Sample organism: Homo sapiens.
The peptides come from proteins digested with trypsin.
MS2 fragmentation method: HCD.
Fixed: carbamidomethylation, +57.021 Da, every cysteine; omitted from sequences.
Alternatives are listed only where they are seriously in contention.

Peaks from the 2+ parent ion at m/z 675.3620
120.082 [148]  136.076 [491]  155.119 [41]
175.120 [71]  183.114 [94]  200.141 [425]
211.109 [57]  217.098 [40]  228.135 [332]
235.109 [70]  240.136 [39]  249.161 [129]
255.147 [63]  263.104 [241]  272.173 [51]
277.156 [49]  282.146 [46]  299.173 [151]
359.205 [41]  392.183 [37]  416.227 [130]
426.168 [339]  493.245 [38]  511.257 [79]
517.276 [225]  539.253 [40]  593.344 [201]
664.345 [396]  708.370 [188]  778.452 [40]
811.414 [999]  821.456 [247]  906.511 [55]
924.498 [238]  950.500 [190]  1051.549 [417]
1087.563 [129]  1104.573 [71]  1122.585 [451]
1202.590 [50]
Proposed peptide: NLATQ[Deamidated]LDSAFIR (almost certain, 99%)
Modified residues: deamidation on Q5
Formula: C59H96N16O20
Backbone bonds with an ion: 7 of 11
Interpreted peaks:
120.082 [148] [immonium F]  136.076 [491] [unknown]  155.119 [41] [unknown]
175.120 [71] [y(1)]  183.114 [94] [unknown]  200.141 [425] [a(2)]
211.109 [57] [b(2)-NH3]  217.098 [40] [unknown]  228.135 [332] [b(2)]
235.109 [70] [unknown]  240.136 [39] [unknown]  249.161 [129] [unknown]
255.147 [63] [unknown]  263.104 [241] [unknown]  272.173 [51] [unknown]
277.156 [49] [unknown]  282.146 [46] [b(3)-NH3]  299.173 [151] [b(3)]
359.205 [41] [unknown]  392.183 [37] [unknown]  416.227 [130] [unknown]
426.168 [339] [unknown]  493.245 [38] [unknown]  511.257 [79] [b(5)-H2O]
517.276 [225] [y(9)-H2O++]  539.253 [40] [unknown]  593.344 [201] [y(5)]
664.345 [396] [unknown]  708.370 [188] [y(6)]  778.452 [40] [unknown]
811.414 [999] [unknown]  821.456 [247] [y(7)]  906.511 [55] [unknown]
924.498 [238] [unknown]  950.500 [190] [y(8)]  1051.549 [417] [y(9)]
1087.563 [129] [unknown]  1104.573 [71] [y(10)-H2O]  1122.585 [451] [y(10)]
1202.590 [50] [unknown]
Probably mixed in: FDYIFFTGSPR/2 at m/z 675.34, with b(2) 263.104, y(2) 272.173, y(3) 359.205, y(4) 416.227, b(3) 426.168, b(4) 539.253, y(6) 664.345, y(7) 811.414, y(8) 924.498, y(9) 1087.563, y(10) 1202.590